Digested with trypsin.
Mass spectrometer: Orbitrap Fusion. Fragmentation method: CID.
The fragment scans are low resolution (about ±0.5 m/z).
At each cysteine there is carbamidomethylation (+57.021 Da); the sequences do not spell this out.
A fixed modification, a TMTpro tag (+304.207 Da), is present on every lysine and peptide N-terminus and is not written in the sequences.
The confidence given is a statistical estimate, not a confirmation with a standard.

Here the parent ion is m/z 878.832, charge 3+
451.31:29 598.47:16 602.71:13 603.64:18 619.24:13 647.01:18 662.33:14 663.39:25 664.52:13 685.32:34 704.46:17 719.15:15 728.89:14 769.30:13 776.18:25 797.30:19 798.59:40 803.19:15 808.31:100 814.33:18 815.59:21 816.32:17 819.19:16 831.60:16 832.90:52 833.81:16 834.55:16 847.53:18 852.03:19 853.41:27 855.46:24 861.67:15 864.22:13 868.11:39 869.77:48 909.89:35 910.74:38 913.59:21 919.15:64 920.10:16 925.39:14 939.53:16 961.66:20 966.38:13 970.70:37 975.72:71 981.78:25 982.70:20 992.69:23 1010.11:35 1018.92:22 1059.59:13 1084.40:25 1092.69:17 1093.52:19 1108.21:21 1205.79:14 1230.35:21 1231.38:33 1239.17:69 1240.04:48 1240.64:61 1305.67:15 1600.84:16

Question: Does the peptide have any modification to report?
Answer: No, none to report.

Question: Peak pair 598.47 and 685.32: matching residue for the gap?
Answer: The peaks are 86.85 apart, matching serine (S) with residue mass 87.03.

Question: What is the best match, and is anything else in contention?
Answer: KINQLSEENGDLSFK - 99%

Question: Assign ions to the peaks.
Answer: {"y1": 451.31, "y2": 598.47, "b5++": 603.64, "b6++": 647.01, "y3": 685.32, "b8++": 776.18, "y4": 798.59, "b9++": 832.90, "b10++": 861.67, "y5": 913.59, "b11++": 919.15, "y6": 970.70, "b12++": 975.72, "b13-H2O++": 1010.11, "b13++": 1018.92, "y7 or b14-NH3++": 1084.40, "b4 or b14++": 1092.69, "b5": 1205.79}

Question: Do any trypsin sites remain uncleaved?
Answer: The count is 1, after K1.

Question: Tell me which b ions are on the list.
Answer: b5, b6, b8, b9, b10, b11, b12 and b13.

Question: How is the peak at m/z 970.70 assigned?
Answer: Peak at m/z 970.70, assigned y6: the last 6 residues (GDLSFK), charge 1+.